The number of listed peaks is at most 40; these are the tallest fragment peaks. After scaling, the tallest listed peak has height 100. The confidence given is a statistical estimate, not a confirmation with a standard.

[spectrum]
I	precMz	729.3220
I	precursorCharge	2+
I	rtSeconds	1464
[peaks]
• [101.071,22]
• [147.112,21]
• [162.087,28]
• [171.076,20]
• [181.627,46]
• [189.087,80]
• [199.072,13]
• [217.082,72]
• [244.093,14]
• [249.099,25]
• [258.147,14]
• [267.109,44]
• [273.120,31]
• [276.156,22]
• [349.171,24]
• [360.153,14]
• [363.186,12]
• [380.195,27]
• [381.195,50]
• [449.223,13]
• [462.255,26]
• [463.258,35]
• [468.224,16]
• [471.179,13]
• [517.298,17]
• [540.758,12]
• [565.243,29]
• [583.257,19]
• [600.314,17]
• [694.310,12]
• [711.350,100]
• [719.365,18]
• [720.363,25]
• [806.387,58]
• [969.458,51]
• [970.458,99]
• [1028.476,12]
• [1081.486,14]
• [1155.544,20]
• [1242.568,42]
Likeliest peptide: SESGQYSSDQIEK [99%]
PTMs: none | Elemental formula: C59H92N16O27 | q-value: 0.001 | Observed mass: 1456.629 Da | Stretches of unproven order: S1-E2, S3-Q5, S8-D9, Q10-I11
Assigned peaks:
189.087,a2
217.082,b2
806.387,y7
969.458,y8
273.120,int. SGQ
276.156,y2
101.071,imm Q
147.112,y1
719.365,y6
517.298,y4
258.147,y2-H2O
199.072,b2-H2O
471.179,b5-H2O

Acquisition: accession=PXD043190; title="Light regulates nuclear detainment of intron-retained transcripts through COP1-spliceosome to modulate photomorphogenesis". The biological material was derived from Arabidopsis thaliana. The sample: genotype: DCS2 overexpression (YFP tag); treatment: immunoprecipitation bait DCS2 (YFP tag). Proteolysis was carried out with trypsin. MS/MS on Orbitrap Fusion, fragmentation by HCD.